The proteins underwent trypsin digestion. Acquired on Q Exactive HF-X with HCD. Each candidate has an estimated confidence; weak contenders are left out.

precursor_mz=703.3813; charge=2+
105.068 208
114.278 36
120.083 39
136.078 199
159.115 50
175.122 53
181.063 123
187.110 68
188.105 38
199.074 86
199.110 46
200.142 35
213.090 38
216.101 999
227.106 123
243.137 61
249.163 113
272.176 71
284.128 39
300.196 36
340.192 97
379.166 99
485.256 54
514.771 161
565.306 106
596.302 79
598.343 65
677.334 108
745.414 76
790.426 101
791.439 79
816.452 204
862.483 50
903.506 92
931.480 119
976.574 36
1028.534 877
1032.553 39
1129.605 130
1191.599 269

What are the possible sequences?
- IYPELIFEEPR: 99%

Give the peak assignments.
- immonium F, 120.083
- immonium Y, 136.078
- y1, 175.122
- a2, 249.163
- y2, 272.176
- y9 2+, 565.306
- y5, 677.334
- y6, 790.426
- y7, 903.506
- y8, 1032.553
- y9, 1129.605
Probably mixed in: SQYPDAFLFYR, 2+, precursor 703.85. Ions: b2 216.101, b3 379.166, y3 485.256, y4 598.343, y5 745.414, y6 816.452, y7 931.480, y8 1028.534, y9 1191.599